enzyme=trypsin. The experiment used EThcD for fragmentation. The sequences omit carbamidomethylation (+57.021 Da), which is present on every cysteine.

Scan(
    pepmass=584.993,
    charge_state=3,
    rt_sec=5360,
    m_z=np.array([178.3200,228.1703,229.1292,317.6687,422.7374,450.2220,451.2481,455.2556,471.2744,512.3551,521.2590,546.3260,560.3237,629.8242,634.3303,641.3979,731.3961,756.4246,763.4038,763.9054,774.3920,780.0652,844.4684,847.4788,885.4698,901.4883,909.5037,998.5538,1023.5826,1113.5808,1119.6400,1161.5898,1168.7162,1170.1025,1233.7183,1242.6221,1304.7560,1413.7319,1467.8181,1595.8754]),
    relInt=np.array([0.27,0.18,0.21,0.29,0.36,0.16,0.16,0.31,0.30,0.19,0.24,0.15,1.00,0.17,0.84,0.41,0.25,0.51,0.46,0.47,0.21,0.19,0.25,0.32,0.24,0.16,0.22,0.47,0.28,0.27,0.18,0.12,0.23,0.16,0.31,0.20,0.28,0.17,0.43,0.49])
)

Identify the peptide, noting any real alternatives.
KVPGIEDLGPLPAYQR, 99%

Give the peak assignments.
y5 = 634.3303, y5^2 = 317.6687, y7 = 844.4684, y7^2 = 422.7374, y8 = 901.4883, y8^2 = 451.2481, y11^2 = 629.8242, y14^2 = 763.4038, z3 = 450.2220, z4 = 521.2590, z6 = 731.3961, z8 = 885.4698, z9 = 998.5538, z10 = 1113.5808, z11 = 1242.6221, b2 = 228.1703, b9 = 909.5037, b9^2 = 455.2556, b11 = 1119.6400, b11^2 = 560.3237, c5 = 512.3551, c6 = 641.3979, c7 = 756.4246, c10 = 1023.5826, c12 = 1233.7183, c13 = 1304.7560, c14 = 1467.8181, c15 = 1595.8754, z13+1 = 1413.7319, y14^2 isotope = 763.9054

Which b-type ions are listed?
b2, b9 and b11.

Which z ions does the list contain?
z3, z4, z6, z8, z9, z10 and z11.

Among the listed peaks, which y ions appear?
y5, y7, y8, y11 and y14.

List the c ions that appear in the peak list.
c5, c6, c7, c10, c12, c13, c14 and c15.